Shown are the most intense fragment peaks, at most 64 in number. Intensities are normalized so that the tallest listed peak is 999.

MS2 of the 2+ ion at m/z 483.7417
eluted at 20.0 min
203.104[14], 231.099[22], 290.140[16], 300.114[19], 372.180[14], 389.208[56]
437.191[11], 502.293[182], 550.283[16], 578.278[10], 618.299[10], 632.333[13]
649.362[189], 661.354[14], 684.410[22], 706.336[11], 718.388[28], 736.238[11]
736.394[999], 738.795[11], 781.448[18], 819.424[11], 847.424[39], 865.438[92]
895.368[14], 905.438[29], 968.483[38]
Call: TESFLVDR
Posterior probability: 99%
Formula: C42H67N11O15
Error: -13.4 ppm
Bond coverage: 6 of 7
Source protein: Catalase-peroxidase (katG, A0A9W4U6S2)
Position in protein: 612-619
Protein's organism: Periconia digitata
Neutral mass: 965.469 Da
Order not shown by the fragments: D7-R8
Peak annotations: 736.394 -> y(6), 649.362 -> y(5), 502.293 -> y(4), 865.438 -> y(7), 389.208 -> y(3), 847.424 -> y(7)-H2O, 718.388 -> y(6)-H2O, 231.099 -> b(2), 300.114 -> b(3)-H2O, 550.283 -> a(5), 290.140 -> y(2), 372.180 -> y(3)-NH3, 203.104 -> a(2), 632.333 -> y(5)-NH3, 578.278 -> b(5)

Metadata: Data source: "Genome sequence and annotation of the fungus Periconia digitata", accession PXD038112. The origin of the sample is Periconia digitata. Sample details: strain: Y3 (CNCM I-4278); material: mycelium. The proteins were cleaved with trypsin. Spectra were acquired on timsTOF Pro.